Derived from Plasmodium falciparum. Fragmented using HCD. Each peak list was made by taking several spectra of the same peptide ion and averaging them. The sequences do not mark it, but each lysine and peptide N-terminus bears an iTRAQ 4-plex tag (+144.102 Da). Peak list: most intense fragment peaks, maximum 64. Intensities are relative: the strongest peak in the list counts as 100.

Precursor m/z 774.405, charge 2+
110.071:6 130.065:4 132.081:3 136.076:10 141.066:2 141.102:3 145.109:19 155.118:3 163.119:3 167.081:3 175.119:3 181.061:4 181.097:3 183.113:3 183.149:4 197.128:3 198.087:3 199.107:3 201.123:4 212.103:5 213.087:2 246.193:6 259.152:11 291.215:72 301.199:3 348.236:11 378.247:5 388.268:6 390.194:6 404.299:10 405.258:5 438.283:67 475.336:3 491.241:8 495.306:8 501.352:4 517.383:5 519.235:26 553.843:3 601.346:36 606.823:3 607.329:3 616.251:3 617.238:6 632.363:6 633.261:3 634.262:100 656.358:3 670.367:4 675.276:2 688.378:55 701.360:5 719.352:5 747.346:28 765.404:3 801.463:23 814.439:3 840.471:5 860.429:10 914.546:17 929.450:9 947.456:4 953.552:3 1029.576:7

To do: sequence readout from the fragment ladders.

Converting the precursor at m/z 774.405 (2+) to neutral mass gives 1546.795 Da.

y series from the C-terminal end, starting value H2O + H+ (19.018):
y1 291.215: +272.197 = K(+144.10)
y2 438.283: +147.068 = F
y3 601.346: +163.063 = Y
y4 688.378: +87.032 = S
y5 801.463: +113.085 = L/I
y6 914.546: +113.083 = L/I
y7 1029.576: +115.030 = D
MH+ - last y ion: 518.23 = a stretch that the mass alone does not identify

Here is the b series, read from the N-terminus and starting from a proton (1.007):
b1 259.152: +258.145 = N with the terminal +144.10
b2 390.194: +131.042 = M
b3 519.235: +129.041 = E
b4 634.262: +115.027 = D
b5 747.346: +113.084 = L/I
b6 860.429: +113.083 = L/I
b7 947.456: +87.027 = S
Last b -> MH+ - H2O (whole peptide): 582.34 = a stretch that the mass alone does not identify

matched_peptide = NMEDLLSYFK; calculated_mass = 1546.795 Da. Note that the steps do not separate L from I.

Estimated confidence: near certain, 99%
Ions assigned: 136.08 = immonium Y, 145.11 = intact tag, 183.11 = internal-LS-H2O, 201.12 = internal-LS, 259.15 = b1, 291.22 = y1, 390.19 = b2, 438.28 = y2, 491.24 = a3, 519.24 = b3, 601.35 = y3, 616.25 = b4-H2O, 617.24 = b4-NH3, 634.26 = b4, 670.37 = y4-H2O, 688.38 = y4, 719.35 = a5, 747.35 = b5, 765.40 = p-H2O++, 801.46 = y5, 860.43 = b6, 914.55 = y6, 929.45 = b7-H2O, 947.46 = b7, 1029.58 = y7